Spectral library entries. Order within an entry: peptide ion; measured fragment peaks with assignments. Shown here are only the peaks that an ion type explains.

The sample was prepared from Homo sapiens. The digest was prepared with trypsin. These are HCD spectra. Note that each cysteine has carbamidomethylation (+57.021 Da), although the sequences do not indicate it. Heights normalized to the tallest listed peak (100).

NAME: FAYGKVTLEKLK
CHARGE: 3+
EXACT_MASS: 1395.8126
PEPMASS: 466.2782
|mass|height %|ion|
|-----|-----|-----|
|102.056|1|E immonium|
|120.081|100|F immonium|
|129.102|44|y1-H2O+|
|130.086|6|y1-NH3+|
|136.076|20|Y immonium|
|147.113|7|y1+|
|186.123|9|int GK|
|187.144|4|int TL-CO|
|191.118|12|a2+|
|197.128|1|int TL-H2O|
|201.123|2|int VT|
|215.139|3|int TL|
|219.113|3|b2+|
|240.134|5|int EK-H2O|
|242.187|1|y2-H2O+|
|258.145|2|int EK|
|260.197|3|y2+|
|349.188|1|int YGK|
|371.229|1|int LEK|
|448.256|2|int YGKV|
|517.337|1|y4+|
|731.467|4|y6+|
|830.534|4|y7+|
$$$$
Match confidence: 0.99

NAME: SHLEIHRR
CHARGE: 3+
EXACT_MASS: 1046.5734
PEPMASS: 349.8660
|mass|height %|ion|
|-----|-----|-----|
|110.072|42|H immonium|
|112.087|4|R-NH3 immonium|
|175.119|21|y1+|
|197.104|9|a2+|
|207.088|3|b2-H2O+|
|215.139|3|int LE-CO|
|223.156|2|int HL-CO|
|225.098|38|b2+|
|226.130|3|y3-NH3++|
|243.134|3|int LE|
|251.150|2|int HL|
|282.672|3|y4-NH3++|
|291.185|15|y4++|
|320.855|43|y7+++|
|338.184|4|b3+|
|343.862|5|parent-H2O+++|
|344.188|2|parent-NH3+++|
|346.702|2|y5-H2O++|
|355.707|13|y5++|
|403.243|3|y6-H2O++|
|403.735|5|y6-NH3++|
|412.249|100|y6++|
|451.252|4|y3-NH3+|
|467.225|2|b4+|
|468.280|2|y3+|
|480.778|7|y7++|
|493.278|1|int HLEI|
|564.337|4|y4-NH3+|
|693.381|3|y5-NH3+|
$$$$
Match confidence: 0.99